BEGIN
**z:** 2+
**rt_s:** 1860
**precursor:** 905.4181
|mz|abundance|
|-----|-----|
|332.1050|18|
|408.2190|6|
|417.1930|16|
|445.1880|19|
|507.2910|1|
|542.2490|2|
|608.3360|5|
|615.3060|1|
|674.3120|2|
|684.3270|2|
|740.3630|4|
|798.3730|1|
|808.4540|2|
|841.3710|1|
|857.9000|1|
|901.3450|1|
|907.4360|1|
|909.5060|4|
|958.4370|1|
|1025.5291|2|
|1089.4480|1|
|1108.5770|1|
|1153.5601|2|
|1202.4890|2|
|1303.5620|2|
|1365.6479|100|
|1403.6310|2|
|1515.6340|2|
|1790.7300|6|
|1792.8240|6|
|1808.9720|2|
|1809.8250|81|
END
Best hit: SEDIPDEDTSLTVFNK (99%)
Calculated mass: 1808.8316 Da | Error: -5.5 ppm | Matched intensity: 88% | Bonds covered: 9 of 15 | Source protein: Heat shock protein Hsp88 (PDIGIT_LOCUS334, A0A9W4U1M1) | Residues: 407-422 | Protein's organism: Periconia digitata
Ions assigned: y3 408.2190 | y4 507.2910 | y5 608.3360 | y7 808.4540 | y8 909.5060 | y10 1153.5601 | y12 1365.6479 | b3 332.1050 | b4 445.1880 | b5 542.2490 | b8 901.3450 | b11 1202.4890 | b12 1303.5620 | y12-H2O^2 674.3120 | a4 417.1930 | precursor 1809.8250

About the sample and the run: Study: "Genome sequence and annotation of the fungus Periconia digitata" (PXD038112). Material from Periconia digitata was analysed. Recorded for this sample: strain: Y3 (CNCM I-4278); material: mycelium. Protease: trypsin. The experiment used timsTOF Pro as its mass spectrometer.